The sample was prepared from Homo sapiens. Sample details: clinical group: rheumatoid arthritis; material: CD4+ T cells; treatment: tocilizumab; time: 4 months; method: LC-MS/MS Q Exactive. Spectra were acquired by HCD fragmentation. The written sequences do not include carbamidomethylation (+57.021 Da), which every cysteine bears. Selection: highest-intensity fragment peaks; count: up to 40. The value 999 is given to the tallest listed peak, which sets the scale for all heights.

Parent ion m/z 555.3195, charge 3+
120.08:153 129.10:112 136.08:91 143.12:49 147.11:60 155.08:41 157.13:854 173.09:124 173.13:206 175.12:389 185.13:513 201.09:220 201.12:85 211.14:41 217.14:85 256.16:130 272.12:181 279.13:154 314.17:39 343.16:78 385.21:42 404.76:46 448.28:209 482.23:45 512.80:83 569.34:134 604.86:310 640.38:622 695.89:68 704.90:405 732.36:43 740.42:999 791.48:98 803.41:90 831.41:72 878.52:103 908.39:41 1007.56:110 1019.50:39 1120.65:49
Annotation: {"a2": 157.13, "int(AE-CO)": 173.09, "y1": 175.12, "b2": 185.13, "int(AE)": 201.09, "b3": 256.16, "int(AEA)": 272.12, "int(LAE)": 314.17, "int(AEAA)": 343.16, "b4": 385.21, "y7++": 404.76, "y8++": 448.28, "y9++": 512.80, "y10++": 569.34, "y11++": 604.86, "b14++": 695.89, "y13++": 704.90, "y14++": 740.42, "y7-NH3": 791.48, "y8-NH3": 878.52, "y9-NH3": 1007.56, "y10-NH3": 1120.65}
Sequences that fit:
#1 ALAEAALESPRPALVR: confident
Molecular formula: C73H126N22O22
Theoretical neutral mass: 1662.9417 Da
Precursor mass error: -3.0 ppm
Explained intensity: 72%
Bonds covered: 10 of 15
Protein match: Na(+)/H(+) exchange regulatory cofactor NHE-RF1 (NHERF1, O14745)
Protein positions: 272-287
Protein's organism: Homo sapiens
Measured neutral mass: 1662.937 Da
Order not shown by the fragments: A1-L2, P10-L14